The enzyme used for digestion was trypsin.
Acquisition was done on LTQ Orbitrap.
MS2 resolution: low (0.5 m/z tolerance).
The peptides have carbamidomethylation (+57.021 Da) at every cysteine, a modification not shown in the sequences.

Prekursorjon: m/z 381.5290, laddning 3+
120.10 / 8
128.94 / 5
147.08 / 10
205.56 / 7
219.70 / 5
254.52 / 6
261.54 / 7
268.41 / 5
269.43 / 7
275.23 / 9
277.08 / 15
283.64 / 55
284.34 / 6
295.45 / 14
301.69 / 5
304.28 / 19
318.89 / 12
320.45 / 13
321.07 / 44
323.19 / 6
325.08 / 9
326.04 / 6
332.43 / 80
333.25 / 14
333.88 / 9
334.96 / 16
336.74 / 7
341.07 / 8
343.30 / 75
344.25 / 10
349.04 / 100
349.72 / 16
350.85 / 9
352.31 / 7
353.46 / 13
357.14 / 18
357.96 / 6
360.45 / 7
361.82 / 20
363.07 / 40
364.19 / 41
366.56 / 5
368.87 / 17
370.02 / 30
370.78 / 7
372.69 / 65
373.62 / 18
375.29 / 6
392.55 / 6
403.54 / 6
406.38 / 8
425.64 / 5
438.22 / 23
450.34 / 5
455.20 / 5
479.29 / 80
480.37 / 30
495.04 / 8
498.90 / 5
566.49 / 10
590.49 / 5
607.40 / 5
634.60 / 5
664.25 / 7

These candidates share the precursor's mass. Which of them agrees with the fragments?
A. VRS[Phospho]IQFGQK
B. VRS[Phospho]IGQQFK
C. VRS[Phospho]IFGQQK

Choice A (VRS[Phospho]IQFGQK).

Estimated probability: 98%
What each peak is: precursor-H3PO4(3+) (349.04), y4 (479.29), y3 or b5(2+) (332.43), b5-H3PO4(2+) (283.64), y4+i (480.37), b4-H3PO4 (438.22), y5(2+) (304.28), b6-H3PO4(2+) (357.14), y1 (147.08), b3-H3PO4 (325.08), y2 (275.23), b6(2+) (406.38), imm(F) (120.10), b5 (664.25), b4-H3PO4(2+) (219.70), b8(2+) (498.90), y5 (607.40)